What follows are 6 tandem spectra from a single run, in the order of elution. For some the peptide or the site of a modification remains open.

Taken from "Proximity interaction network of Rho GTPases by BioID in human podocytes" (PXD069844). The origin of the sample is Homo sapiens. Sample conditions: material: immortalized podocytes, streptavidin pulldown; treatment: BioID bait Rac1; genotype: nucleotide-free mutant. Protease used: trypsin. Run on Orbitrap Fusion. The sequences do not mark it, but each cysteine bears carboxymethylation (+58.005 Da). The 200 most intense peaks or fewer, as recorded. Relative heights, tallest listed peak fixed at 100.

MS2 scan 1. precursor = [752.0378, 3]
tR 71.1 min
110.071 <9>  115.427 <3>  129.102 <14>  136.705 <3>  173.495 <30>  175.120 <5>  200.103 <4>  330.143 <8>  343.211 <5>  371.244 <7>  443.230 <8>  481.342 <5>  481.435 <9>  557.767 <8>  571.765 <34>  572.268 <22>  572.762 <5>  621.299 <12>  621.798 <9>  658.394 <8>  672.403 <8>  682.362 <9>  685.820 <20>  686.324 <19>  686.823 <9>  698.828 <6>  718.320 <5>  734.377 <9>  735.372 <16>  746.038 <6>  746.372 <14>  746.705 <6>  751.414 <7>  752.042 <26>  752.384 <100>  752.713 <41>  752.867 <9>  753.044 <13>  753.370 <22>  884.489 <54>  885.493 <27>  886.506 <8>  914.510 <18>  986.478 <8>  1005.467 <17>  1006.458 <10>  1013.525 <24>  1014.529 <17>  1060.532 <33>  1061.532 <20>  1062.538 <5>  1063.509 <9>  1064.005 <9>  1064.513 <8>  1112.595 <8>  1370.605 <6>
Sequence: KGVSTLCEEHVEPETTLPAR, 0.90
Mods: only the fixed ones
Intensity explained: 45%
Bonds covered: 8 of 19
Observed mass: 2253.092 Da
Assigned peaks:
175.120: y1 +R
343.211: y3 +PA
658.394: y6 +TTL
884.489: y8 +PE
1013.525: y9 +E
1112.595: y10 +V
1063.509: y19²⁺
1005.467: b9
571.765: b10²⁺ +H
621.299: b11²⁺ +V
685.820: b12²⁺ +E
746.038: precursor-H2O³⁺
746.372: precursor-NH3³⁺
752.042: precursor³⁺
110.071: H immonium
572.268: b10²⁺+i
621.798: b11²⁺+i
686.324: b12²⁺+i
686.823: b12²⁺+2i
746.705: precursor-NH3³⁺+i
885.493: y8+i
1014.529: y9+i
1064.005: y19²⁺+i
1064.513: y19²⁺+2i

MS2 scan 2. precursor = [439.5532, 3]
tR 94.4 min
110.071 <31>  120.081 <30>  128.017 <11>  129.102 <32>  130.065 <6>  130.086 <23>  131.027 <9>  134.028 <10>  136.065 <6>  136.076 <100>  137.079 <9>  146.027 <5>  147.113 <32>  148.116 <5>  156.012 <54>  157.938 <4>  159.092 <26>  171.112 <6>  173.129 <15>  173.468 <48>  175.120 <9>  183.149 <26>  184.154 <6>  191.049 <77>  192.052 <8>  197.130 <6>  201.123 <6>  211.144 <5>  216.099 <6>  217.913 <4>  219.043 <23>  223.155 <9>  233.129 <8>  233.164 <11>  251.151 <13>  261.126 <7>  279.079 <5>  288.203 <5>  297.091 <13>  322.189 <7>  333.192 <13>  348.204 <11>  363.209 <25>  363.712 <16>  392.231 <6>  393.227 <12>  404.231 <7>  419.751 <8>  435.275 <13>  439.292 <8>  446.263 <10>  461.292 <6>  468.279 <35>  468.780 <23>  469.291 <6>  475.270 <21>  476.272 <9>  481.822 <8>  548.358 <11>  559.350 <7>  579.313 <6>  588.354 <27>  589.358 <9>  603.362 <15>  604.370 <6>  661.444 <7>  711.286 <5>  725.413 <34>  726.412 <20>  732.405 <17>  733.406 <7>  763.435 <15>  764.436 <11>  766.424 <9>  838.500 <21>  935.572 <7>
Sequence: GCYPLHLAAWK, 0.99
Mods: only the fixed ones
Intensity explained: 66%
Bonds covered: 9 of 10
Observed mass: 1315.638 Da
Assigned peaks:
147.113: y1 +K
333.192: y2 +W
404.231: y3 +A
475.270: y4 +A
588.354: y5 +L
725.413: y6 +H
363.209: y6²⁺
838.500: y7 +L
419.751: y7²⁺
468.279: y8²⁺ +P
219.043: b2 +GC
129.102: y1-H2O
130.086: y1-NH3
711.286: b6-H2O
191.049: a2
183.149: PL-CO internal
211.144: PL internal
223.155: LH-CO internal
233.129: YP-CO internal
251.151: LH internal
261.126: YP internal
322.189: HLA internal
348.204: PLH internal
393.227: HLAA internal
435.275: LHLA internal
461.292: PLHL internal
603.362: PLHLAA internal
110.071: H immonium
136.076: Y immonium
159.092: W immonium
137.079: Y immonium+i
148.116: y1+i
184.154: PL-CO internal+i
192.052: a2+i
363.712: y6²⁺+i
468.780: y8²⁺+i
476.272: y4+i
589.358: y5+i
604.370: PLHLAA internal+i
726.412: y6+i

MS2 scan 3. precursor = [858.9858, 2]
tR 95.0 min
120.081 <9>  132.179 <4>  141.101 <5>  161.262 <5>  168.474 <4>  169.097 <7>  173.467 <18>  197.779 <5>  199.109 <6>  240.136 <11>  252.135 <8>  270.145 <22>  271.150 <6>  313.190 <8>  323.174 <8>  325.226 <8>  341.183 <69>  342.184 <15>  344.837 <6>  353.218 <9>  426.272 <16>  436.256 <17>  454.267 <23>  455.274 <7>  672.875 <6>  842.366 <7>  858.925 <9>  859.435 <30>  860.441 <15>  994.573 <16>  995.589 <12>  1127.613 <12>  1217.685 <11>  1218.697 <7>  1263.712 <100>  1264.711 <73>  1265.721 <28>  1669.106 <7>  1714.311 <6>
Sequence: VEKPQLIADPEPKPR, 0.60
Observed mass: 1715.957 Da
Assigned peaks:
1263.712: y11
454.267: b4
994.573: b9
436.256: b4-H2O
426.272: a4
455.274: b4+i
1264.711: y11+i
1265.721: y11+2i

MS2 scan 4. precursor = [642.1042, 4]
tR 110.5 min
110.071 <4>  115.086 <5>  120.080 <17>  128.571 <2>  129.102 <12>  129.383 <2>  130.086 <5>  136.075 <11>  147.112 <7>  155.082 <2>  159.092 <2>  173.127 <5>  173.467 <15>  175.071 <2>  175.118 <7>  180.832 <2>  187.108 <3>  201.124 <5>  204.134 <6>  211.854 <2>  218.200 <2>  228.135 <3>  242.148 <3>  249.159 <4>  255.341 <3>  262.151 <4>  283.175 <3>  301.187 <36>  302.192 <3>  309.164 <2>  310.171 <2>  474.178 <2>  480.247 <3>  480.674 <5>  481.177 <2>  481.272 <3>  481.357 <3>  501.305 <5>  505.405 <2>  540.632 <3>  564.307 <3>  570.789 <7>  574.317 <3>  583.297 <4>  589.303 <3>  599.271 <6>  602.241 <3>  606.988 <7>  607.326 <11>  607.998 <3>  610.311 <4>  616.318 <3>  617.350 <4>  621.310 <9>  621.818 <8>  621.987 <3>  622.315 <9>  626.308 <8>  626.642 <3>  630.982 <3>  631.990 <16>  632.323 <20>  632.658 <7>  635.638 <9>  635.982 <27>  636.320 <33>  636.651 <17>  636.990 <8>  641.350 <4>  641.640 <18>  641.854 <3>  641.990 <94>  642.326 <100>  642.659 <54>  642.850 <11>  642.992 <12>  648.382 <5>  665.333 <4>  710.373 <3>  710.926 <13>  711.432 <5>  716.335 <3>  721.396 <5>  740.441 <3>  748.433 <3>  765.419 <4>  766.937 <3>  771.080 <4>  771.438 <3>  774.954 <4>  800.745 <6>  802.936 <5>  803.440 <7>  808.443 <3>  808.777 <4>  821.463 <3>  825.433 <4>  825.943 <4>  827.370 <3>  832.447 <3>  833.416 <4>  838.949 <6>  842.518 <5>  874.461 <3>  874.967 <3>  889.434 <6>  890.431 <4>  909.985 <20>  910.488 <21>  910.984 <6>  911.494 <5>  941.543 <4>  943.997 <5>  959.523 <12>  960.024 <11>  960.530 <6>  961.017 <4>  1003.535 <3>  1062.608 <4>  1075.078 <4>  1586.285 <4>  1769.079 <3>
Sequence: AAINKHIQTLRDWGVDVFTVPGK, 0.90
Mods: none
Intensity explained: 25%
Bonds covered: 9 of 22
Observed mass: 2564.388 Da
Assigned peaks:
147.112: y1 +K
204.134: y2 +G
301.187: y3 +P
501.305: y5 +TV
648.382: y6 +F
481.272: y9²⁺ +VDV
808.443: y21³⁺
748.433: b7
802.936: b14²⁺
909.985: b16²⁺ +VD
606.988: b16³⁺
959.523: b17²⁺ +V
129.102: y1-H2O
130.086: y1-NH3
187.108: y2-NH3
283.175: y3-H2O
242.148: y5-H2O²⁺
617.350: b6-H2O
765.419: b13-H2O²⁺
1075.078: b19-NH3²⁺
115.086: a2
110.071: H immonium
120.080: F immonium
159.092: W immonium
302.192: y3+i
607.326: b16³⁺+i
803.440: b14²⁺+i
808.777: y21³⁺+i
910.488: b16²⁺+i
910.984: b16²⁺+2i
960.024: b17²⁺+i
960.530: b17²⁺+2i

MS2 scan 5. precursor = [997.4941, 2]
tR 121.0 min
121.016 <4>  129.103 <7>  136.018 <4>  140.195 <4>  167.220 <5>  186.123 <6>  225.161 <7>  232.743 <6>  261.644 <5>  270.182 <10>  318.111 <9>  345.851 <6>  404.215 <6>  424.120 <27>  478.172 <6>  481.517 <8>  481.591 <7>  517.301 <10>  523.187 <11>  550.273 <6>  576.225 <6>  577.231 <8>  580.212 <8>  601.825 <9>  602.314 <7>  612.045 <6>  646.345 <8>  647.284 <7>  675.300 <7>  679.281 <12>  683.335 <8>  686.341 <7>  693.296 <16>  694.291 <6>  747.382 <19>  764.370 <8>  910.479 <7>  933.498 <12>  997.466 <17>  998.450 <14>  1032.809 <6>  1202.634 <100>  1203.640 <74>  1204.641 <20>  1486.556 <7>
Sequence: LGVCFDVPTASVTEIQEK, 0.90
Mods: only the fixed ones
Intensity explained: 61%
Bonds covered: 8 of 17
Observed mass: 1992.974 Da
Assigned peaks:
404.215: y3 +QEK
517.301: y4 +I
646.345: y5 +E
747.382: y6 +T
933.498: y8 +SV
1202.634: y11 +PTA
601.825: y11²⁺
270.182: b3 +LGV
693.296: b6 +CFD
129.103: y1-H2O
318.111: GVC internal
424.120: CFD internal
523.187: VCFD internal
1203.640: y11+i
1204.641: y11+2i

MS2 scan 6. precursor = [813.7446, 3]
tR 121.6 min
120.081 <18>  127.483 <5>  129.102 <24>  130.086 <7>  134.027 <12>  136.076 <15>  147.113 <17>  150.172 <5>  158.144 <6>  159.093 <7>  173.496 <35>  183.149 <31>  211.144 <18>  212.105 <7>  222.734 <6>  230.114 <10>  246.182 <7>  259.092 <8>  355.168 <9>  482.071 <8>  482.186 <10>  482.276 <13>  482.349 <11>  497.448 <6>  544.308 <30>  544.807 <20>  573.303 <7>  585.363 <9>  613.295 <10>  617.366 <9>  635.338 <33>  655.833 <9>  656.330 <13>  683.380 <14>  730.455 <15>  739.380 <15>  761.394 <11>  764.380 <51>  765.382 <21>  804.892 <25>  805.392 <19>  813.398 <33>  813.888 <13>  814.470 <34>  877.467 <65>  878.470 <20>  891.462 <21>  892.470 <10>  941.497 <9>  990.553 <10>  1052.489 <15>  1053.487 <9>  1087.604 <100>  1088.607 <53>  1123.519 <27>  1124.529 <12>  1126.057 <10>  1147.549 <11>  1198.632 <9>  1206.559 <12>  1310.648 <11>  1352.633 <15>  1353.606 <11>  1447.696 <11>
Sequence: KLEVFLCCATQPIIESSSNIK, 0.99
Mods: only the fixed ones
Intensity explained: 62%
Bonds covered: 11 of 20
Observed mass: 2438.212 Da
Assigned peaks:
147.113: y1 +K
635.338: y6
764.380: y7 +E
877.467: y8 +I
990.553: y9 +I
1087.604: y10 +P
544.308: y10²⁺
617.366: b5
730.455: b6 +L
891.462: b7 +C
1052.489: b8 +C
1123.519: b9 +A
1352.633: b11 +TQ
129.102: y1-H2O
130.086: y1-NH3
1198.632: y11-NH3
1147.549: y20-NH3²⁺
1206.559: b10-H2O
183.149: PI-CO internal
211.144: PI internal
212.105: TQ-H2O internal
230.114: TQ internal
120.081: F immonium
544.807: y10²⁺+i
765.382: y7+i
878.470: y8+i
892.470: b7+i
1053.487: b8+i
1088.607: y10+i
1124.529: b9+i